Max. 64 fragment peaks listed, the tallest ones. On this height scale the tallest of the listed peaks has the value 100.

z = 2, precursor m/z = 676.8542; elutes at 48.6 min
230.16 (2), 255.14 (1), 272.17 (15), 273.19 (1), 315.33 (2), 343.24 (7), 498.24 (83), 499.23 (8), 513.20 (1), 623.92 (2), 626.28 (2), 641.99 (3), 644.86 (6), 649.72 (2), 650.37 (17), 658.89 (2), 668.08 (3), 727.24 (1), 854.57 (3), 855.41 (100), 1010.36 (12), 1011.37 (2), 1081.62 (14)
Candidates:
1. [+229.1629]-LPGENDPEPR: 0.90
Modified residues: a TMT 6/10/11-plex tag on the N-terminus | Chemical formula: C55[13C]4H94N15[15N]O20 | Precursor error: +0.3 ppm | Matched intensity: 85% | Backbone bonds with an ion: 4 of 9 | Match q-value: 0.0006 | Protein match: Receptor-type tyrosine-protein phosphatase N2 (Ptprn2, P80560) | Position in protein: 250-259 | Neutral mass: 1351.694 Da | Residues whose order the peaks leave open: P2-E4, N5-D6, P7-E8, P9-R10
What each peak is: {"255.14": "y2-NH3", "272.17": "y2", "315.33": "a1", "343.24": "b1", "498.24": "y4", "499.23": "y4 M+1", "626.28": "b4", "855.41": "b6", "1010.36": "y9", "1011.37": "y9 M+1", "1081.62": "b8"}

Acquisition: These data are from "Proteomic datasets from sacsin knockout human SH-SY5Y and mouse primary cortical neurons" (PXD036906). The sample originates from Mus musculus. The proteins were cleaved with trypsin. Fragmentation: CID. Fragments were measured at unit resolution, so match them within 0.5 m/z.